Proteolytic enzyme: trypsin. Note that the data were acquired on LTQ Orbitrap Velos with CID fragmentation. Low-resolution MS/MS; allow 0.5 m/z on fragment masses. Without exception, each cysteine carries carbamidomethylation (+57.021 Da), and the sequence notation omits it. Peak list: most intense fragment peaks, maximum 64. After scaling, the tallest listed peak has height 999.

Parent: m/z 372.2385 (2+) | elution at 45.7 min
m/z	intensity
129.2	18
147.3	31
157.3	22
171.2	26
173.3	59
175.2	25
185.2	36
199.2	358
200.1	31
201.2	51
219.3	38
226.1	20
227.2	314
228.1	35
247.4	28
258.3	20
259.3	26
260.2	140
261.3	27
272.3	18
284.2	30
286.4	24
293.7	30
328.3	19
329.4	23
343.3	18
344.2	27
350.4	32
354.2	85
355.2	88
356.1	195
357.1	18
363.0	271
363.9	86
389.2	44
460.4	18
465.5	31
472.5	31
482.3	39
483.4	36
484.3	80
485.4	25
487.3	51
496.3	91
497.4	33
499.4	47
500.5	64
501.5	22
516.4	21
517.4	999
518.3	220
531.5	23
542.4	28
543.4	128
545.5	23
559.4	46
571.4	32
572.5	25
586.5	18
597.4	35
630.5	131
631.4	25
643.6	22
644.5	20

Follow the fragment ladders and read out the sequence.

The precursor appears at m/z 372.2385 with charge 2+; its neutral mass is 742.462 Da.

y ladder as read from the C-terminus, with water plus a proton (19.018) as the base:
y1 147.3: +128.3 = K/Q
y2 260.2: +112.9 = L/I
y3 389.2: +129.0 = E
y(n) 517.4: +128.2 = perhaps K/Q, or A + G (order unknown)
y(n) 630.5: +113.1 = L/I
Subtracting the last y ion from MH+: 113.0 = L/I

The b ladder begins at 1.007 (a proton) and is read from the N-terminus:
b2 227.2: +226.2 = perhaps E + P, or L/I + L/I (order unknown)
b(n) 355.2: +128.0 = perhaps K/Q, or A + G (order unknown)
b(n) 484.3: +129.1 = E
b(n) 597.4: +113.1 = L/I
From the end of the b ladder to the whole peptide (MH+, less water): 128.1 = K/Q

These singly charged ions give only part of the sequence: LL[128.0 Da]EL(K/Q). Leu and Ile weigh the same, so both are written L.

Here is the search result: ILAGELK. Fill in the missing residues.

- AG: calculated 128.059, observed 128.0
The peptide's calculated mass is 742.459 Da.

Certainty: high
Annotation: 147.3 = y1, 199.2 = a2, 227.2 = b2, 260.2 = y2, 355.2 = b4, 389.2 = y3, 484.3 = b5, 485.4 = b5 13C, 499.4 = y5-18, 517.4 = y5, 518.3 = y5 13C, 597.4 = b6, 630.5 = y6, 631.4 = y6 13C